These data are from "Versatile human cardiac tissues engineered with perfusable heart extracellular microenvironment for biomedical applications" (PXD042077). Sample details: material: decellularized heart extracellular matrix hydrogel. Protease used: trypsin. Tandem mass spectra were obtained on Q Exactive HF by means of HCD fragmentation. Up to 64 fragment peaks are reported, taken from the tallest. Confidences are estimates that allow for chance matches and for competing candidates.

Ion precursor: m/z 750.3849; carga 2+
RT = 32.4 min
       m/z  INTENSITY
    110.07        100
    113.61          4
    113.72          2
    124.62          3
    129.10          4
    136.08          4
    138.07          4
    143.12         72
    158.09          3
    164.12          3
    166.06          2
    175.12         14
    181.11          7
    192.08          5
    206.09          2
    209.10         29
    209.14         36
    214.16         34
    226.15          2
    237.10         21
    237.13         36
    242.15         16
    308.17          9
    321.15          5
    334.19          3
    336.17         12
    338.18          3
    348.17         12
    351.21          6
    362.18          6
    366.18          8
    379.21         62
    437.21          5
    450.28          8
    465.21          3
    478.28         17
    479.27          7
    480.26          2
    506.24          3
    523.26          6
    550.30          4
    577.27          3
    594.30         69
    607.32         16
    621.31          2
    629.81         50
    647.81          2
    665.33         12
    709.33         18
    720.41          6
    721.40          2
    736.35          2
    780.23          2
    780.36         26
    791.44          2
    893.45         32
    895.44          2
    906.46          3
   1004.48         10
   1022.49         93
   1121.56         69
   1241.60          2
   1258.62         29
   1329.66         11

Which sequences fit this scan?
(+57.02)-IAHVELADAGQYR (fairly high, 85%); something else (very low, 15%)

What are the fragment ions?
ion	m/z
y1	175.12
y2	338.18
y4	523.26
y5	594.30
y6	709.33
y7	780.36
y8	893.45
y9	1022.49
y10	1121.56
y11	1258.62
y11++	629.81
y12	1329.66
y12++	665.33
b2	242.15
b3	379.21
b4	478.28
b5	607.32
b6	720.41
b7	791.44
b8	906.46
y1-NH3	158.09
y2-NH3	321.15
y4-NH3	506.24
y5-NH3	577.27
y9-H2O	1004.48
y11-NH3	1241.60
a1	143.12
a2	214.16
a3	351.21
a4	450.28
internal AH-CO	181.11
internal AH	209.10
internal HV-CO	209.14
internal HV	237.13
internal AHV	308.17
internal HVE-H2O	348.17
internal HVE	366.18
internal AHVE	437.21
immonium H	110.07
immonium Y	136.08